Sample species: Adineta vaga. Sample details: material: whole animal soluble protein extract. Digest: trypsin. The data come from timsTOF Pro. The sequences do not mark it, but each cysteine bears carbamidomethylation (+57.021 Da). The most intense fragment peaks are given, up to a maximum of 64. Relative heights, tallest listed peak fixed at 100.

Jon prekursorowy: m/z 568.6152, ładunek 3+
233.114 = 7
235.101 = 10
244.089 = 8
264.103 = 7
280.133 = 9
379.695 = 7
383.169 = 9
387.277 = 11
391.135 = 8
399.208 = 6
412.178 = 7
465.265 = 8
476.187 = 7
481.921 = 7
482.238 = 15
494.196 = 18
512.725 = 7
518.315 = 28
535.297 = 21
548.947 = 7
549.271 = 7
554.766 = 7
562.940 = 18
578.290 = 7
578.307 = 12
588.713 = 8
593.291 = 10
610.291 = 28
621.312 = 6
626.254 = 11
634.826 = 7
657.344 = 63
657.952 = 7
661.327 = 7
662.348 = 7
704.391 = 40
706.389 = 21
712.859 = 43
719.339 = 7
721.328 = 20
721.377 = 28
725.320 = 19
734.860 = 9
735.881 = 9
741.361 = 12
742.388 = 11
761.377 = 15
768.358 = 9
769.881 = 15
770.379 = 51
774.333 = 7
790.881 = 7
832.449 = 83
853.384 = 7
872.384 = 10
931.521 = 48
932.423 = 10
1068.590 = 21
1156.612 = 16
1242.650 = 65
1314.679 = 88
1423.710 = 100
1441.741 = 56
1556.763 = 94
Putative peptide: FDQASSHVQWMVIR
Est. probability: 99%
Modifications: none
Calculated monoisotopic mass: 1702.8250 Da
Error: -0.7 ppm
Share of listed intensity explained: 60%
Bonds covered: 11 of 13
Measured neutral mass: 1702.824 Da
Order not shown by the fragments: V12-R14
Ion assignments:
y3	387.277
y4	518.315
y5	704.391
y6	832.449
y7	931.521
y8	1068.590
y9^2	578.307
y10	1242.650
y11^2	657.344
y12	1441.741
y12^2	721.377
y13	1556.763
b8	872.384
y12-H2O	1423.710
y12-NH3^2	712.859
y13-H2O^2	769.881
y13-NH3^2	770.379
parent-NH3^3	562.940
internal ASSH	383.169